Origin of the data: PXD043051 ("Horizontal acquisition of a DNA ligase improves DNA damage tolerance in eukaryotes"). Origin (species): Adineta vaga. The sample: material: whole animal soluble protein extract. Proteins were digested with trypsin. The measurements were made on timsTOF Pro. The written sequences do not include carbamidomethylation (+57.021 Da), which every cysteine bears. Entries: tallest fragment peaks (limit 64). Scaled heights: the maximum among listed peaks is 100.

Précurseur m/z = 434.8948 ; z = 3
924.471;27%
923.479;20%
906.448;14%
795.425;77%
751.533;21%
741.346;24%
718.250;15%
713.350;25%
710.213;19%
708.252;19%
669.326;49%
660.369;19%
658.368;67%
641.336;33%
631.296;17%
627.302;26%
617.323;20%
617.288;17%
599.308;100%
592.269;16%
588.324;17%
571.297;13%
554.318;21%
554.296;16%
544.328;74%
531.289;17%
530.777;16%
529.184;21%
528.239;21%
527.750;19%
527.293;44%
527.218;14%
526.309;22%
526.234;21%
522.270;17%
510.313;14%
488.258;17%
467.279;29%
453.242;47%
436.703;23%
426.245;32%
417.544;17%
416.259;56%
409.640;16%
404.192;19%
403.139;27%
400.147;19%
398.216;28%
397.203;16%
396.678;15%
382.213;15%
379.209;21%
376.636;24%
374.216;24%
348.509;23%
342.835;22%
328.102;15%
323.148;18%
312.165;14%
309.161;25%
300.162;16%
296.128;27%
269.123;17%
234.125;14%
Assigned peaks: 379.209 int(LHQ), 398.216 y6++, 416.259 y3, 522.270 y8-NH3++, 526.309 y4-H2O, 527.293 y4-NH3, 530.777 y8++, 544.328 y4, 627.302 b5-H2O, 641.336 y5-NH3, 658.368 y5, 741.346 b6-H2O, 795.425 y6, 906.448 y7-NH3, 923.479 y7
What it could be:
* ELHQHNQQIR: 99%
Mods: none | Formula: C54H87N21O17 | Calculated monoisotopic mass: 1301.6589 Da | Bonds covered: 6 of 9 | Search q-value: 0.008 | Measured neutral mass: 1301.663 Da | Residues whose order the peaks leave open: E1-L2, Q8-R10